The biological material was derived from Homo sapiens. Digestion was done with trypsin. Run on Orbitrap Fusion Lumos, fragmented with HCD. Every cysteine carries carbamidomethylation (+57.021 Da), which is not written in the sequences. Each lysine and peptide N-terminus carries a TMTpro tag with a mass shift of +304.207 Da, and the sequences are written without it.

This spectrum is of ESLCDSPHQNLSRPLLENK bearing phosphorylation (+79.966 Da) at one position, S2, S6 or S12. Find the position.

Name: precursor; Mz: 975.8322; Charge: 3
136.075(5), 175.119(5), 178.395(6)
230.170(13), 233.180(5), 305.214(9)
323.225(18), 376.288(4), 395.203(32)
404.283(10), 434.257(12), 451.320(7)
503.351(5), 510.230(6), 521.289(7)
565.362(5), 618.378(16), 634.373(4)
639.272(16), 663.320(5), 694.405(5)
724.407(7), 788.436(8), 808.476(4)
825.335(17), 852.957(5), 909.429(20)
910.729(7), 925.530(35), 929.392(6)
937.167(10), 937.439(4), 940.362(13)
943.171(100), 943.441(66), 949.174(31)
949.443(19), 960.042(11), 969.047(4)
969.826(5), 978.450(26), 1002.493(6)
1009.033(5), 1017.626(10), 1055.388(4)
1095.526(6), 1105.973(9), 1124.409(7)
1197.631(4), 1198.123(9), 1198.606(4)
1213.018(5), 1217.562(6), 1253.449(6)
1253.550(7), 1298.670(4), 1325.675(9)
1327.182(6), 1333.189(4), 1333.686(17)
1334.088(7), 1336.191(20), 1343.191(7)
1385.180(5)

The modification is on S6: ESLCDS[Phospho]PHQNLSRPLLENK. The ion evidence from b2 at 521.289, b5 at 909.429 and y14^2+ at 1009.033 matches a modified S6 and not a modification on S2. y11^2+ at 808.476 and y13^2+ at 925.530: consistent with S6, not with S12.

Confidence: 99%
Labelled peaks: prec-H3PO4^3+ = 943.171 | y13^2+ = 925.530 | b6-H3PO4 = 978.450 | b5 = 909.429 | b1 = 434.257 | y14-H3PO4^2+ = 960.042 | y6 = 1017.626 | y18-H3PO4^2+ 13C = 1198.123 | cleaved tag = 305.214 | y1 = 451.320 | b2 = 521.289 | y14^2+ = 1009.033 | prec-H2O^3+ = 969.826 | y2 = 565.362 | y3 = 694.405 | y11^2+ = 808.476 | b3 = 634.373 | y18-H3PO4^2+ = 1197.631